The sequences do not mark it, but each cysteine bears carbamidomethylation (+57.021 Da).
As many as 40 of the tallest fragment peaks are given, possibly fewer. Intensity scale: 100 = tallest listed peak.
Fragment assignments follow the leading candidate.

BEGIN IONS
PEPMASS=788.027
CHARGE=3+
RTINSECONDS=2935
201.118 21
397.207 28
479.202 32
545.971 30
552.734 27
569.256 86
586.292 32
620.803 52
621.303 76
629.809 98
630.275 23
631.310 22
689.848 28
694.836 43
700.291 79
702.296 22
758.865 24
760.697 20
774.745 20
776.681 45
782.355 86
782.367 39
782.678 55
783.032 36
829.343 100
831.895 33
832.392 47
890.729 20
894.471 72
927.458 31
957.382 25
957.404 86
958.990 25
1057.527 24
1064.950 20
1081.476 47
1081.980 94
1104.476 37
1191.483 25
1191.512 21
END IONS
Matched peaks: 397.21: y3 +SYK, 569.26: y5 +GD, 700.29: y6 +M, 829.34: y7 +E, 957.40: y8 +Q, 479.20: y8(2+), 1104.48: y9 +F, 552.73: y9(2+), 1191.51: y10 +S, 1081.48: y18(2+), 894.47: b8, 1057.53: b9 +Y, 586.29: b10(2+) +N, 629.81: b11(2+) +S, 831.90: b14(2+) +FQE, 620.80: b11-H2O(2+), 621.30: b11-NH3(2+), 694.84: b12-NH3(2+), 758.87: b13-NH3(2+), 782.36: prec-NH3(3+), 832.39: b14(2+)+i, 1081.98: y18(2+)+i
Best candidate: TVSVQHEIYNSFQEMGDSYK 0.99
Modified residues: none; Share of listed intensity explained: 71%; Protein: Uncharacterized protein (NEF87_002918, A0ABY6HSZ6); Residues: 97-116; Measured neutral mass: 2361.059 Da

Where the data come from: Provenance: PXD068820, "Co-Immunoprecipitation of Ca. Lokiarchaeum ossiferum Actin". This sample is of Candidatus Lokiarchaeum ossiferum origin. Protein digestion was performed with trypsin. Run on timsTOF HT.